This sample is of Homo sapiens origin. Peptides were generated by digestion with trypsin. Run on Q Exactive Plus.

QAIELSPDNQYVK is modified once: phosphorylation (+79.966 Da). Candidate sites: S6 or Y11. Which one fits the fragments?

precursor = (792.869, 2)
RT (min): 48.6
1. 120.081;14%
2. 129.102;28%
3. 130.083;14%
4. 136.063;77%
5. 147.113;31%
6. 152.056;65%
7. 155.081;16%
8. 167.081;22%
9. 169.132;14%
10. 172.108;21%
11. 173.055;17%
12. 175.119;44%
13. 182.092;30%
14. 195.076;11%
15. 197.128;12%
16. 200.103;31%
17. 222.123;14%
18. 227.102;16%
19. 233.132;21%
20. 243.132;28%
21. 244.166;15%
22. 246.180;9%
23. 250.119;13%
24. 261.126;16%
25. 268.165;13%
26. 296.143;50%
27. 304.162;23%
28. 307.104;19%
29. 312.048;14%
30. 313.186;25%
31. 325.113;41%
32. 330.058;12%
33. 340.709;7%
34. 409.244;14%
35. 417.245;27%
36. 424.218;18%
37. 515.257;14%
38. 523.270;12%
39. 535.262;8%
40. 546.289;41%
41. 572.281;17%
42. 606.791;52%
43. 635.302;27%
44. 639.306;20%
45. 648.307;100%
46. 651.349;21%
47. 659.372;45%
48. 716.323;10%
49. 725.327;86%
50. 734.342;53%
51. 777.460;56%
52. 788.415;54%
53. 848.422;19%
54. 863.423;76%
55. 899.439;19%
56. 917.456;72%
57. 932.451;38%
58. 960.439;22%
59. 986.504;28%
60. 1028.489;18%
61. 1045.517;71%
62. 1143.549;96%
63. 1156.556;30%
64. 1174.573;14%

y3+ at 409.244, y5+ at 651.349 and y7+ at 863.423: consistent with S6, not with Y11. Site: S6. Peptide: QAIELS[Phospho]PDNQYVK.

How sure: near certain
Matched peaks:
y1-H2O+	129.102
y1+	147.113
a2+	172.108
b2-H2O+	182.092
b2+	200.103
y2+	246.180
b3+	313.186
y3+	409.244
b4-H2O+	424.218
y9-H3PO4++	523.270
y5+	651.349
y7+	863.423
y8-H3PO4+	932.451
y10-H3PO4+	1174.573